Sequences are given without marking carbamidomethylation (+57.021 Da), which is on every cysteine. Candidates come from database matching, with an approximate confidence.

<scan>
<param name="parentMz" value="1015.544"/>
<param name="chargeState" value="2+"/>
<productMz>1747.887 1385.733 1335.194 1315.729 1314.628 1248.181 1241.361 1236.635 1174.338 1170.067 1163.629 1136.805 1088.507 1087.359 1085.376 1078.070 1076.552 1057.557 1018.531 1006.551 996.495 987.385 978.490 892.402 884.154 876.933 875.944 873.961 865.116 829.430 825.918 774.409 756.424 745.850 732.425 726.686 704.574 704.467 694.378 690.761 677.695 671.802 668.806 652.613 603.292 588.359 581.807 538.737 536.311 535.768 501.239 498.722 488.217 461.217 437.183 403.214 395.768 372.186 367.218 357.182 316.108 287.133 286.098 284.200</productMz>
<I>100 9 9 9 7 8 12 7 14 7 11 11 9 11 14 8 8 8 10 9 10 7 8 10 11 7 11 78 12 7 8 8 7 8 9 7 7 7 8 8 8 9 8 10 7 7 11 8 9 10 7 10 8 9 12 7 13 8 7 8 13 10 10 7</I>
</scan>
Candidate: LGLPPILSYADCVLANWK (prob. 60%)
Neutral mass: 2029.073 Da
Assigned peaks: y15²⁺ (873.961), precursor-H2O²⁺ (1006.551), b3 (284.200), b7 (704.467), y4-NH3 (501.239)

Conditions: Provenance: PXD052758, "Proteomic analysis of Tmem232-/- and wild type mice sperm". Organism(s): Mus musculus. The sample: material: sperm from caudal epididymis; time: 8 weeks old; multiplexed genotypes: Tmem232 knockout and wild type. Proteins were cut into peptides with trypsin. Instrument | timsTOF Pro. Where isotope peaks gave a fragment's charge, it was converted to its singly charged m/z.